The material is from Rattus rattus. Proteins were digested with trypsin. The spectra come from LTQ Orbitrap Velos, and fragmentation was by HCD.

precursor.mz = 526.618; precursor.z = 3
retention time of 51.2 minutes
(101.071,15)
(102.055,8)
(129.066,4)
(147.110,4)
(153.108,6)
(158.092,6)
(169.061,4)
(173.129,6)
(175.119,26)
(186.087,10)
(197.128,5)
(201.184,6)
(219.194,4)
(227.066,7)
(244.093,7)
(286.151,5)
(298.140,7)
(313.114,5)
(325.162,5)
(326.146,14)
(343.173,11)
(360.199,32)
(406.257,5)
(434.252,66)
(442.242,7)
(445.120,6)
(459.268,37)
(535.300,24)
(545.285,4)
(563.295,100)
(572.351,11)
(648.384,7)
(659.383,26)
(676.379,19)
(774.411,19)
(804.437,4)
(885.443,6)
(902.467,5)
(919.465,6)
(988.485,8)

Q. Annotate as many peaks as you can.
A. y1 175.119; y3 360.199; y4 459.268; y5 572.351; y6 659.383; y7 774.411; y8 902.467; b1 434.252; b2 563.295; b3 676.379; b4 804.437; b5 919.465; y1-NH3 158.092; y2-NH3 286.151; y3-NH3 343.173; y4-NH3 442.242; y8-NH3 885.443; b2-H2O 545.285; b6-H2O 988.485; a1 406.257; a2 535.300; a3 648.384; internal-GQ 186.087; internal-QD 244.093; immonium Q 101.071; immonium E 102.055

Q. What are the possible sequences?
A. {"(itraq8)-EEIQDSLVGQR": "very high"}